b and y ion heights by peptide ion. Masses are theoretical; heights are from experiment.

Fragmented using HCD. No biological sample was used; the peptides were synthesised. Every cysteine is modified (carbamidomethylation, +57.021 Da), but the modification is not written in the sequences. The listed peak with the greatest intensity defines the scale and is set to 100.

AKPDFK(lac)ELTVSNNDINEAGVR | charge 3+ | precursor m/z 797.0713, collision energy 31
175.119 100 y1
200.139 69 b2
274.187 9 y2
331.209 20 y3
379.711 12 y7++
402.246 51 y4
412.219 2 b4
494.246 31 y9++
531.289 40 y5
559.287 4 b5
594.784 6 y11++
601.327 18 b10++
644.843 3 b11++
645.331 83 y6
751.384 6 y14++
758.416 48 y7
759.404 45 b6
872.941 4 b15++
873.442 34 y8
987.485 14 y9
994.484 8 b17++
1001.530 25 b8
1030.003 3 b18++
1101.528 41 y10
1188.560 56 y11
1201.646 32 b10
1287.629 9 y12
1288.678 15 b11
1388.676 8 y13
1402.721 2 b12
1631.791 2 b14

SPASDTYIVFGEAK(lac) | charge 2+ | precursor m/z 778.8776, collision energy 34
185.092 100 b2
256.129 70 b3
476.235 60 y4
623.304 58 y5
722.372 23 y6
835.456 24 y7

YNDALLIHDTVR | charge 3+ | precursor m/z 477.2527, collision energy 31
274.187 3 y2
278.114 11 b2
314.164 41 y5++
370.706 21 y6++
375.235 23 y3
393.140 1 b3
427.248 19 y7++
464.178 1 b4
483.790 21 y8++
490.262 26 y4
519.309 14 y9++
576.822 14 y10++
627.321 100 y5
628.320 23 b11++
633.844 7 y11++
690.346 4 b6
740.405 74 y6
853.489 58 y7
966.573 14 y8
1037.610 1 y9
1152.637 1 y10

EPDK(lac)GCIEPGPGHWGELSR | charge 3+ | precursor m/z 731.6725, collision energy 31
175.119 17 y1
227.103 2 b2
262.151 5 y2
375.235 5 y3
436.695 1 b7++
442.722 6 y7++
471.233 2 y8++
504.278 1 y4
519.759 19 y9++
542.246 1 b4
548.270 16 y10++
561.299 13 y5
596.797 100 y11++
661.318 7 y12++
717.860 5 y13++
747.378 11 y6
759.298 1 b6
816.859 1 b14++
826.386 3 y15++
872.382 1 b7
884.437 3 y7
941.459 2 y8
1009.949 1 b18++
1038.512 5 y9
1095.533 2 y10
1098.477 1 b9
1192.586 21 y11
1252.551 1 b11
1321.628 4 y12
1446.632 1 b13

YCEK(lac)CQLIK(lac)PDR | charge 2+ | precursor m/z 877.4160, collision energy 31
175.119 67 y1
290.146 2 y2
387.199 100 y3
471.178 1 b6++
587.315 66 y4
700.399 30 y5
790.360 3 b11++
941.541 10 y7
1167.517 1 b8
1301.688 1 y9
1590.761 1 y11

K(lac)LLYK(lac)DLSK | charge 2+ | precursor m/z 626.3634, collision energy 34
147.113 47 y1
234.145 10 y2
314.207 31 b2
347.229 21 y3
427.292 26 b3
462.256 12 y4
662.372 24 y5
825.435 55 y6
938.519 100 y7
1051.603 32 y8

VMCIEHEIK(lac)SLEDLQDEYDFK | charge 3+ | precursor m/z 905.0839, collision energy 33
147.113 40 y1
231.116 30 b2
294.181 100 y2
409.208 52 y3
572.271 47 y4
701.314 37 y5
816.341 74 y6
828.884 7 b13++
944.400 50 y7
1057.484 45 y8
1172.511 74 y9
1301.553 47 y10
1414.637 16 y11
1501.669 21 y12

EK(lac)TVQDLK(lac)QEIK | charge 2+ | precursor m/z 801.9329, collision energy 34
147.113 77 y1
260.197 16 y2
330.166 67 b2
389.239 17 y3
517.298 21 y4
717.414 28 y5
737.412 20 y11++
830.498 23 y6
945.525 52 y7
1073.584 52 y8
1172.652 34 y9
1273.700 100 y10

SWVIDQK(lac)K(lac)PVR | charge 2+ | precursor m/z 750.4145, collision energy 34
175.119 37 y1
274.119 15 b2
274.187 100 y2
371.240 5 y3
373.187 4 b3
486.271 3 b4
507.783 1 y7++
565.298 1 b8++
571.356 2 y4
729.357 2 b6
771.472 1 y5
899.531 2 y6
1014.558 50 y7
1129.589 6 b8

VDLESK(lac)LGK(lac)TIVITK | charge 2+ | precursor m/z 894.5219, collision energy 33
147.113 25 y1
215.103 17 b2
248.160 45 y2
328.187 21 b3
361.245 37 y3
429.234 9 b7++
457.229 12 b4
460.313 35 y4
573.397 11 y5
666.411 10 y11++
674.445 19 y6
744.377 10 b6
857.461 7 b7
874.561 11 y7
931.582 100 y8
1044.666 56 y9
1244.782 17 y10
1331.814 42 y11
1460.857 12 y12

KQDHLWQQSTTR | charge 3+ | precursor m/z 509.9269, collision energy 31
175.119 3 y1
255.127 1 b4++
257.161 1 b2
276.167 1 y2
311.669 1 b5++
372.188 1 b3
377.214 1 y3
404.709 1 b6++
453.725 1 y7++
464.246 1 y4
468.738 1 b7++
509.247 100 b4
510.267 38 y8++
532.767 1 b8++
578.797 1 y9++
592.305 1 y5
622.331 1 b5
636.310 1 y10++
677.331 1 b11++
720.363 1 y6
808.410 1 b6
906.443 1 y7
936.469 1 b7
1019.527 1 y8

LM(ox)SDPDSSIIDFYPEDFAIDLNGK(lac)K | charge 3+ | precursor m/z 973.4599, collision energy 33
147.113 70 y1
347.229 41 y2
404.250 37 y3
463.186 27 b4
518.293 39 y4
560.238 28 b5
631.377 25 y5
709.862 30 y12++
746.404 72 y6
849.329 49 b8
859.488 56 y7
930.525 23 y8
1190.525 26 b11
1192.621 26 y10
1418.716 100 y12